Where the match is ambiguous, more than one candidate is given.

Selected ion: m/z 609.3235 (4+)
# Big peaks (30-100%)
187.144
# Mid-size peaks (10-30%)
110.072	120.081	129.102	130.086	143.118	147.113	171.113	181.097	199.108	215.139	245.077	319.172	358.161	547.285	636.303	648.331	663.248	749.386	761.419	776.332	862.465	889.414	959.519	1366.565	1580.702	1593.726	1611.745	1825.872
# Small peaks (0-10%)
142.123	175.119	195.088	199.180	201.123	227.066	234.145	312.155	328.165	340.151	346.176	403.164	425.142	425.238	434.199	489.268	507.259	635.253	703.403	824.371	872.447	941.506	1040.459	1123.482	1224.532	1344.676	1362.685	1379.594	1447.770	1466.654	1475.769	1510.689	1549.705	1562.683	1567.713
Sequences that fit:
* HGDDTHILKPTFIPTITLN[Deamidated]GSR (prob. 99%)
Calculated mass: 2433.2652 Da
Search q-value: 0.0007
Protein: Gamma-interferon-inducible lysosomal thiol reductase (LOC118275620, A0A2H1VNB4)
Taxon: Spodoptera frugiperda
Stretches of unproven order: H1-G2, T5-H6, K9-F12, G20-S21
Labelled peaks: imm(H) 110.072, imm(F) 120.081, y1 175.119, b2 195.088, y3 319.172, internal PTF-H2O 328.165, internal PTF 346.176, b4 425.142, y4 434.199, y5 547.285, a6 635.253, y6 648.331, b6 663.248, y7 761.419, b7 776.332, y8 862.465, b8 889.414, y9-H2O 941.506, y9 959.519, b12-H2O 1344.676, b12 1362.685, a13 1447.770, b13 1475.769

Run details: Species in the dataset: Spodoptera frugiperda and Trichoplusia ni. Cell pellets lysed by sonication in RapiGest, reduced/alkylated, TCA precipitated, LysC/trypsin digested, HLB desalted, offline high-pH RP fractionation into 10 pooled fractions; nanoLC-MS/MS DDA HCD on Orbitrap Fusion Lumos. Conditions of this sample: strain: Sf21; material: cells; extract: tryptic peptides, high pH reversed-phase prefractionated; method: MaxQuant Andromeda peak list, HCD FTMS. Digestion: trypsin. Fragment peaks have been charge-reduced to 1+ wherever their charge could be determined.